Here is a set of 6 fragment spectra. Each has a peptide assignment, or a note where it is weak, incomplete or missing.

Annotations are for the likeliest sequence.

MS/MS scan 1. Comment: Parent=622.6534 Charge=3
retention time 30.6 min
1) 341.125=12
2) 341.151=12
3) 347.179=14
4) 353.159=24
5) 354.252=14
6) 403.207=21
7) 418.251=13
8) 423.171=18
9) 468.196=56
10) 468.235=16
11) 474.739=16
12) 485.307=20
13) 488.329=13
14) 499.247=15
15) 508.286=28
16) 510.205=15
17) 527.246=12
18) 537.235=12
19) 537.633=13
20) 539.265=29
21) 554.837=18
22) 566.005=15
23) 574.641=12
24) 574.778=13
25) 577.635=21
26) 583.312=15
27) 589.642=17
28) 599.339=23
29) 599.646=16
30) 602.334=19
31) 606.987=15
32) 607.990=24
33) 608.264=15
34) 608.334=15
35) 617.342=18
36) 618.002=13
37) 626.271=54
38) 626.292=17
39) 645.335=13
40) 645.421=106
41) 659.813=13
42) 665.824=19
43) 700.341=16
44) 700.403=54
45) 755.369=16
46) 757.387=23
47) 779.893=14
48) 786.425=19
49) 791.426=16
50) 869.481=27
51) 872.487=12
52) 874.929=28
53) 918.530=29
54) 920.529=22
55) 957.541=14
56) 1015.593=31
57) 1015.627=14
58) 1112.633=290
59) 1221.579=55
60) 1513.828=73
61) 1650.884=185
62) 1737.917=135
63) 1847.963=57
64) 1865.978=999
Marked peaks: 353.159 = b3 | 418.251 = y3-NH3 | 468.196 = b4 | 474.739 = b9²⁺ | 508.286 = y9²⁺ | 626.271 = b6 | 645.421 = y5 | 659.813 = b13²⁺ | 918.530 = y8 | 1015.593 = y9 | 1112.633 = y10 | 1221.579 = b12 | 1513.828 = y14 | 1865.978 = parent
Assignment: ASH[+57.0215]DSAKPPGSEPILFR (speculative, 20%); or [+57.0215]-ASHDSAKPPGSEPILFR (speculative, 15%); or other (fair, 65%)
Positional isomers that this scan does not fully resolve.

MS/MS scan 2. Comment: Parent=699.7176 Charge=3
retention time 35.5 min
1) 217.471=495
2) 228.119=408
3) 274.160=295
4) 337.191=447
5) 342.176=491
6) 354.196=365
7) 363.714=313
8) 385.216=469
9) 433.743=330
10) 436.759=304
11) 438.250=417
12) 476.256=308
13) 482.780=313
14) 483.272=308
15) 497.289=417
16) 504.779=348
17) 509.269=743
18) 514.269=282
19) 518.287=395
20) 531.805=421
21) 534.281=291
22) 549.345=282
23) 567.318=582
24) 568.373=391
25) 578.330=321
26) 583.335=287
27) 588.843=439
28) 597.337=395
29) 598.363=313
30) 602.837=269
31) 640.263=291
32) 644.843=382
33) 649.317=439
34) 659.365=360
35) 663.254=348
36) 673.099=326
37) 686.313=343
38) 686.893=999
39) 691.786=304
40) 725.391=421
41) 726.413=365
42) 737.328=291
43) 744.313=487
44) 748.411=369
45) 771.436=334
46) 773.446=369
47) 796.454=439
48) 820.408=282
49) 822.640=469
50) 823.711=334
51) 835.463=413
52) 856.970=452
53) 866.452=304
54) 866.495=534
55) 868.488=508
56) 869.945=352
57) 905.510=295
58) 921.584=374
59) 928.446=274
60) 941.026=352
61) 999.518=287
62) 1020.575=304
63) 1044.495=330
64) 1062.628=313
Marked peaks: 385.216 = y4 | 433.743 = b10²⁺ | 531.805 = b12²⁺ | 567.318 = b13²⁺ | 602.837 = b14²⁺ | 686.893 = b16²⁺ | 725.391 = y8 | 726.413 = b17-H2O²⁺ | 856.970 = b20²⁺ | 866.495 = b10 | 905.510 = b21²⁺ | 941.026 = b22²⁺
Assignment: LAKGPGGDVAPVAAPAPAATPAPT (fair, 70%); or other (speculative, 30%)

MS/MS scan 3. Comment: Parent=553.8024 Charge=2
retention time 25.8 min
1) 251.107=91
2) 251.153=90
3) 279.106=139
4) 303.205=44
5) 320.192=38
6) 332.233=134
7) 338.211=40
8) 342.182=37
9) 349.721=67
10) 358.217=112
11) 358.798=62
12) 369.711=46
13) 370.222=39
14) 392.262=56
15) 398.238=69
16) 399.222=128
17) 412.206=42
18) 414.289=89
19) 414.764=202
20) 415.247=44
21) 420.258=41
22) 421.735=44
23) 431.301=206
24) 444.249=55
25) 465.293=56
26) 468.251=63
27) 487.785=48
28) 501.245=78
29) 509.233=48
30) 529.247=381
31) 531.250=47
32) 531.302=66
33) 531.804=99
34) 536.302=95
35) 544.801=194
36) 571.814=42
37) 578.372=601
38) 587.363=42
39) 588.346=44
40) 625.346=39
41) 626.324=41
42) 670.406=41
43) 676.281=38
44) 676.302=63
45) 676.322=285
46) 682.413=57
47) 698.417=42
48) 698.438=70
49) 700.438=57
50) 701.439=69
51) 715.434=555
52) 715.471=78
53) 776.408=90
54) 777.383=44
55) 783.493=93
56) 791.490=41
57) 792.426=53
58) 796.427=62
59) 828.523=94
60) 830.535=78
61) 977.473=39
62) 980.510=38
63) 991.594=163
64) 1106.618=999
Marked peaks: 251.107 = a2 | 279.106 = b2 | 332.233 = y2 | 358.217 = y5²⁺ | 414.764 = y6²⁺ | 431.301 = y3 | 487.785 = y7-NH3²⁺ | 529.247 = b4 | 544.801 = parent-H2O²⁺ | 578.372 = y4 | 676.322 = b5 | 698.417 = y5-NH3 | 715.434 = y5 | 828.523 = y6 | 991.594 = y7 | 1106.618 = parent
Assignment: DYLHFVK[+57.0215]K (fair, 70%); or other (speculative, 30%)

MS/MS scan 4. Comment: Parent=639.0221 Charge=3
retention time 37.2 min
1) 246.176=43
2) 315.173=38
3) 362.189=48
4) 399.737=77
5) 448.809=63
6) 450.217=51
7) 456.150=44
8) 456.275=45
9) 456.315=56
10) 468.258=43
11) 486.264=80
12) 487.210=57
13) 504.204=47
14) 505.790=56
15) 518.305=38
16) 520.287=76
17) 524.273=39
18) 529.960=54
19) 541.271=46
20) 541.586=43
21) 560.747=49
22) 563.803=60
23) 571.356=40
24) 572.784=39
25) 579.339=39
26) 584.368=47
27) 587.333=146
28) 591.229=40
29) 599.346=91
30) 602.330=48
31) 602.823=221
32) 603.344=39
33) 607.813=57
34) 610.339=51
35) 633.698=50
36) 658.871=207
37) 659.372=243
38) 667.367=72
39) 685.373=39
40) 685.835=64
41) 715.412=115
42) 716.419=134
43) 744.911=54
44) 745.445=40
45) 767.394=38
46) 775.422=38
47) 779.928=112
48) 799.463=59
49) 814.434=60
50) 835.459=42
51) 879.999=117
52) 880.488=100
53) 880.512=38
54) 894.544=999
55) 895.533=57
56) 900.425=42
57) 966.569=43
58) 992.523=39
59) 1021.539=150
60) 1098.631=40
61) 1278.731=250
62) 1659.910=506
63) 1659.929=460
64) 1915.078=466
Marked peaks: 468.258 = b5-H2O | 486.264 = b5 | 584.368 = y6 | 599.346 = b6 | 602.330 = y11²⁺ | 658.871 = y12²⁺ | 659.372 = y12²⁺ 13C | 715.412 = y13²⁺ | 779.928 = y14²⁺ | 835.459 = b16²⁺ | 879.999 = y16²⁺ | 894.544 = y9 | 992.523 = y10-NH3 | 1021.539 = b9 | 1659.910 = y15 | 1915.078 = parent
Assignment: GVVTEIIH[+57.0215]DPGRGAPLAR (speculative, 35%); or GVVTEIIHD[+57.0215]PGRGAPLAR (speculative, 5%); or other (tentative, 60%)
Positional isomers that this scan does not fully resolve.

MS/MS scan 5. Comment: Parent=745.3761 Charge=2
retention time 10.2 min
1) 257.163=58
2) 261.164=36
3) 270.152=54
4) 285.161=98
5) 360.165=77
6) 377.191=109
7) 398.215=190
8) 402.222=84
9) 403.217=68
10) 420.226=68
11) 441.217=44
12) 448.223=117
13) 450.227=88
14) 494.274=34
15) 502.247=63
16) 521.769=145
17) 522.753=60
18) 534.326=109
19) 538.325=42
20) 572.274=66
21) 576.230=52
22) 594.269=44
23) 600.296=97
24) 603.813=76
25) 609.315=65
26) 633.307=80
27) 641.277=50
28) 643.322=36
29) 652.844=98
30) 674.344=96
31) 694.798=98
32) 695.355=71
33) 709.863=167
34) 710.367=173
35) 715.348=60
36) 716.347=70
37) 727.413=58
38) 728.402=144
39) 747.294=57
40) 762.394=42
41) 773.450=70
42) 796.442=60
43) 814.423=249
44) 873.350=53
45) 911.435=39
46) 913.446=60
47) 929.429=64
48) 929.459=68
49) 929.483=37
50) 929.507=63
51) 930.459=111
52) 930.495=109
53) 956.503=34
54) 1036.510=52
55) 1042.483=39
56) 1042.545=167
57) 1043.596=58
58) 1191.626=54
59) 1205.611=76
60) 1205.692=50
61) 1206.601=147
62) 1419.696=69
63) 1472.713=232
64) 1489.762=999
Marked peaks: 257.163 = a3 | 261.164 = y2 | 285.161 = b3 | 398.215 = y3 | 420.226 = a4 | 448.223 = b4 | 521.769 = y9²⁺ | 652.844 = y11²⁺ | 709.863 = y12²⁺ | 710.367 = y6-NH3 | 814.423 = y7 | 911.435 = y8-H2O | 929.429 = y8 | 1042.545 = y9 | 1205.611 = y10 | 1489.762 = parent
Assignment: ANVYLDSSGK[+57.0215]HNK (fair, 65%); or ANVYLDSSGKH[+57.0215]NK (speculative, 5%); or other (speculative, 30%)
Positional isomers that this scan does not fully resolve.

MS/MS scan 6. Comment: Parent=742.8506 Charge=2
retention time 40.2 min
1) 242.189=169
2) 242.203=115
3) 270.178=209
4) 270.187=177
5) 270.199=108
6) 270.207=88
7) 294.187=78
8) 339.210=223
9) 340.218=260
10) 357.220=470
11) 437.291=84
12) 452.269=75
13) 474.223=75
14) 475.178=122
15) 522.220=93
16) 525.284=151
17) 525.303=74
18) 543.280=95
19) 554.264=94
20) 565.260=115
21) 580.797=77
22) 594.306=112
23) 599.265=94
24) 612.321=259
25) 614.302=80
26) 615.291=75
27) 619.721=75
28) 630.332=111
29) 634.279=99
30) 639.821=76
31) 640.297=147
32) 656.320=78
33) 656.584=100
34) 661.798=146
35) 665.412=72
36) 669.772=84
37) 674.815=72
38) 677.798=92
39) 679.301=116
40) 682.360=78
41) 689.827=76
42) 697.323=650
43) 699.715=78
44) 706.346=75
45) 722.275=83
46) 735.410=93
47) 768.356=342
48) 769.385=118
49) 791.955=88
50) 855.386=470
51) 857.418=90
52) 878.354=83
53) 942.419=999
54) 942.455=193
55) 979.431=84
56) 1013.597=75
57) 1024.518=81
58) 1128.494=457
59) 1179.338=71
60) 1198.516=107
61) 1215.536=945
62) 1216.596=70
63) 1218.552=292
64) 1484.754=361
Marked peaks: 242.189 = a2 | 270.187 = b2 | 339.210 = b3-H2O | 357.220 = b3 | 522.220 = y4-NH3 | 525.284 = b4-H2O | 599.265 = y11-H2O²⁺ | 612.321 = b5-H2O | 630.332 = b5 | 640.297 = y5 | 679.301 = y6-H2O | 697.323 = y6 | 768.356 = y7 | 855.386 = y8 | 942.419 = y9 | 1128.494 = y10 | 1198.516 = y11-NH3 | 1215.536 = y11
Assignment: [+57.0215]-VISWSSAGTC[+57.0215]GFR (fair, 70%); or other (speculative, 30%)

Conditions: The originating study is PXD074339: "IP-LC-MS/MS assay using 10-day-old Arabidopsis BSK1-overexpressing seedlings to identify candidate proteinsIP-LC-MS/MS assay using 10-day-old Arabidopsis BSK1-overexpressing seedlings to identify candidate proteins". Organism of origin: Arabidopsis thaliana. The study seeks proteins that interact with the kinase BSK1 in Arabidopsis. Conditions of this sample: material: seedlings; time: 10 days; extract: anti-GFP immunoprecipitation. Proteolysis: trypsin. Instrument = timsTOF Pro; fragmentation = CID.